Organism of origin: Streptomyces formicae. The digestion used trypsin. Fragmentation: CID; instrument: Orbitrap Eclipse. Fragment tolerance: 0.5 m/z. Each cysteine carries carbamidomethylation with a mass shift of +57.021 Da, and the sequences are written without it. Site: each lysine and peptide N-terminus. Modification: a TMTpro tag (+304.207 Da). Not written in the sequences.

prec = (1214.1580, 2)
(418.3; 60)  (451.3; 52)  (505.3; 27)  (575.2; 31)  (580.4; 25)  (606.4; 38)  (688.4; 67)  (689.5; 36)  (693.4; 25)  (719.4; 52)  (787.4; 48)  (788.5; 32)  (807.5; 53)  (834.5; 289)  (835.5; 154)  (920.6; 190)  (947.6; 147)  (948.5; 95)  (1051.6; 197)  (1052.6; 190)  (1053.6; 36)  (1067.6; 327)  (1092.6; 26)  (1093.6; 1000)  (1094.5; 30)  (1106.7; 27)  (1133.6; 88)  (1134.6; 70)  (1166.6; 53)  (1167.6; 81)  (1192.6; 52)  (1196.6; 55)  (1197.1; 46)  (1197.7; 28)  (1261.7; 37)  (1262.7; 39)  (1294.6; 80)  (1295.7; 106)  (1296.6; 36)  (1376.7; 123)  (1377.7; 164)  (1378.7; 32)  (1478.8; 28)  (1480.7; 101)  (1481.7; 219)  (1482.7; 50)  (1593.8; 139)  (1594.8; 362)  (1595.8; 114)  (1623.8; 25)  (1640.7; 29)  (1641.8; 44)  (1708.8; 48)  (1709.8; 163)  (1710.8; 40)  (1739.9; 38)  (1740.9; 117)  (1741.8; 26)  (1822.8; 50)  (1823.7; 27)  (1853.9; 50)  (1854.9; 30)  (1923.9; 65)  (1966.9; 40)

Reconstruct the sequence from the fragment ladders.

Precursor record: m/z 1214.1580 | charge 2+ | neutral mass 2426.301 Da.

Beginning at water plus a proton (19.018), read the y ions from the C-terminus:
y(n) 575.2: +556.2 = residues not identified by this step
y(n) 688.4: +113.2 = L/I
y(n) 787.4: +99.0 = V
y(n) 1051.6: +264.2 = a gap consistent with T + Y
y(n) 1166.6: +115.0 = D
y(n) 1294.6: +128.0 = Q
y(n) 1480.7: +186.1 = W
y(n) 1593.8: +113.1 = L/I
y(n) 1708.8: +115.0 = D
Interval from the last y ion to the full peptide (MH+): 718.5 = residues not identified by this step

b ladder from the N-terminus, baseline proton = 1.007:
b1 418.3: +417.3 = L/I with the terminal +304.21
b2 505.3: +87.0 = S
b3 606.4: +101.1 = T
b4 719.4: +113.0 = L/I
b5 834.5: +115.1 = D
b6 947.6: +113.1 = L/I
b7 1133.6: +186.0 = W
b8 1261.7: +128.1 = Q
b9 1376.7: +115.0 = D
b11 1640.7: +264.0 = a gap consistent with T + Y
b12 1739.9: +99.2 = V

That gives LSTLDLWQD[gap 264.0]VL[gap 556.2]; these steps do not settle the rest. Read L as L or I.

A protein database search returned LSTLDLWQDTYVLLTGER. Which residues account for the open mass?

TY weighs 264.111, for the gap of 264.0.
LTGER weighs 556.297, for the gap of 556.2.
The peptide's calculated mass is 2426.302 Da.

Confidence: 99%
Assigned peaks: y5 = 575.2 | y6 +L = 688.4 | y7 +V = 787.4 | y9 +TY = 1051.6 | y10 +D = 1166.6 | y11 +Q = 1294.6 | y12 +W = 1480.7 | y13 +L = 1593.8 | y14 +D = 1708.8 | b1 +L = 418.3 | b2 +S = 505.3 | b3 +T = 606.4 | b4 +L = 719.4 | b5 +D = 834.5 | b6 +L = 947.6 | b7 +W = 1133.6 | b8 +Q = 1261.7 | b9 +D = 1376.7 | b11 +TY = 1640.7 | b12 +V = 1739.9 | b11-NH3 = 1623.8 | y6 M+1 = 689.5 | b5 M+1 = 835.5 | b6 M+1 = 948.5 | b7 M+1 = 1134.6